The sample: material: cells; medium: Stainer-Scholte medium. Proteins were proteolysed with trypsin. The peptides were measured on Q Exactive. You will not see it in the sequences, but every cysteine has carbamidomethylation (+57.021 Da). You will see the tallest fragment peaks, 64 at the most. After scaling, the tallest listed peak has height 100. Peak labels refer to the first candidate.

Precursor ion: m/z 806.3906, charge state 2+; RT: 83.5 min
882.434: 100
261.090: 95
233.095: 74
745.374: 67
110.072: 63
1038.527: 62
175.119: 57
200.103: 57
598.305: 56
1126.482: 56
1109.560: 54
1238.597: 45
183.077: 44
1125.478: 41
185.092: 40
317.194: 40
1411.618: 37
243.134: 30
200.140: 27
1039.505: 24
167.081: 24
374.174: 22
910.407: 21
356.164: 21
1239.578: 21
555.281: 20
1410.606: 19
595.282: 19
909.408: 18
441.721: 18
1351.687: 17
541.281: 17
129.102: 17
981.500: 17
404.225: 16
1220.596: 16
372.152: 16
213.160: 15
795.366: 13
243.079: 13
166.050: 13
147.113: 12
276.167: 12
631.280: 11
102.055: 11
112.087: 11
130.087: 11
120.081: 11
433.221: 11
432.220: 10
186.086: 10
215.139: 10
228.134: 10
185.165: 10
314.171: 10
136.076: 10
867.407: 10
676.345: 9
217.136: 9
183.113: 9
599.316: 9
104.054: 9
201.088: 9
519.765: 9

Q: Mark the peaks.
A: 175.119: y(1) +R, 276.167: y(2) +T, 404.225: y(3) +Q, 541.281: y(4) +H, 598.305: y(5) +G, 745.374: y(6) +F, 882.434: y(7) +H, 441.721: y(7)++, 981.500: y(8) +V, 1038.527: y(9) +G, 519.765: y(9)++, 1109.560: y(10) +A, 555.281: y(10)++, 1238.597: y(11) +E, 1351.687: y(12) +L, 676.345: y(12)++, 261.090: b(2) +EM, 374.174: b(3) +L, 631.280: b(6) +EAG, 867.407: b(8) +VH, 1220.596: y(11)-H2O, 243.079: b(2)-H2O, 356.164: b(3)-H2O, 102.055: a(1), 233.095: a(2), 183.077: int. EA-H2O, 201.088: int. EA, 215.139: int. LE-CO, 228.134: int. AGV, 243.134: int. LE, 314.171: int. LEA, 104.054: immonium M, 110.072: immonium H, 112.087: immonium R-NH3, 120.081: immonium F

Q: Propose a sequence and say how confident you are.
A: EMLEAGVHFGHQTR [secure]
Likely interfering peptide: AQGDLSENAEYDAAR, 2+, precursor 805.36. Ions: 200.103: b(2), 317.194: y(3), 372.152: b(4), 432.220: y(4), 595.282: y(5), 795.366: y(7), 909.408: y(8), 1125.478: y(10), 1410.606: y(13)